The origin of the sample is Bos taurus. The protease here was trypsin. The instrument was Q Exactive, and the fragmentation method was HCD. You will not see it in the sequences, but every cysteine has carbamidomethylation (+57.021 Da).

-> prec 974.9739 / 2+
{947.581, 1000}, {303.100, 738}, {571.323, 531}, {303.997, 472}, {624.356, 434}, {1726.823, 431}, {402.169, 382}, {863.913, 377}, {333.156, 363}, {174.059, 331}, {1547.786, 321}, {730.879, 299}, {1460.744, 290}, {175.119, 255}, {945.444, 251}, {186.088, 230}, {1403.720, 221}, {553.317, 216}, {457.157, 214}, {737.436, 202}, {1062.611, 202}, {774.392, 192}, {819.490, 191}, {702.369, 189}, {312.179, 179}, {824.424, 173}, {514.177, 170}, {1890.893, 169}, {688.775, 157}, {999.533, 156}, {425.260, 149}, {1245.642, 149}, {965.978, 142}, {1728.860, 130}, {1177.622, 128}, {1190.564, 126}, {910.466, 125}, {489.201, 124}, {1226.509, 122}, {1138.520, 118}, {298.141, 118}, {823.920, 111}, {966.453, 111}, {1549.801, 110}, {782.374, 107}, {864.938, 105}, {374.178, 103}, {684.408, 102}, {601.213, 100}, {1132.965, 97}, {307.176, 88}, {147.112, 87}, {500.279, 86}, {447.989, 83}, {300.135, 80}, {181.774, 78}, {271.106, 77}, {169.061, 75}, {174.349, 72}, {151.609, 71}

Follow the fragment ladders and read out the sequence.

A neutral mass of 1947.933 Da follows from the precursor at m/z 974.9739 with charge 2+.

y ions in order from the C-terminus, measured from water plus a proton (19.018):
y1 175.119: +156.101 = R
y2 312.179: +137.060 = H
y3 425.260: +113.081 = L/I
y4 553.317: +128.057 = Q
y5 624.356: +71.039 = A
y6 737.436: +113.080 = L/I
y8 947.581: +210.145 = a mass that would fit L/I + P
y9 1062.611: +115.030 = D
y10 1177.622: +115.011 = D
y12 1403.720: +226.098 = a mass that would fit E + P
y13 1460.744: +57.024 = G
y14 1547.786: +87.042 = S
Last y ion to whole peptide (MH+): 401.15 = residues left unassigned

b ladder, starting at 1.007 for a proton, read from the N-terminus:
b1 174.059: +173.052 = M with the terminal +42.01
b2 303.100: +129.041 = E
b3 402.169: +99.069 = V
b4 489.201: +87.032 = S

The steps fix (+42.01)-MEVSG<226.098>DD<210.145>LAQLHR, where a mass stands for residues that they leave open. L stands for leucine or isoleucine, which have the same mass.

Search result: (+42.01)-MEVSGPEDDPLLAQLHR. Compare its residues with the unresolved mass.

PE accounts for the 226.098 gap (calc. 226.095).
PL accounts for the 210.145 gap (calc. 210.137).
Calculated mass 1947.936 Da; observed 1947.933 Da.

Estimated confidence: near certain, 99%
Marked peaks: b1 = 174.059 | y1 = 175.119 | b2 = 303.100 | y2 = 312.179 | a3 = 374.178 | b3 = 402.169 | y3 = 425.260 | internal PEDD = 457.157 | b4 = 489.201 | y4 = 553.317 | y5 = 624.356 | y12²⁺ = 702.369 | y13²⁺ = 730.879 | y6 = 737.436 | y14²⁺ = 774.392 | y15²⁺ = 823.920 | y15²⁺ 13C = 824.424 | y8 = 947.581 | precursor-H2O²⁺ = 965.978 | precursor-NH3²⁺ = 966.453 | y9 = 1062.611 | y10 = 1177.622 | y12 = 1403.720 | y13 = 1460.744 | y14 = 1547.786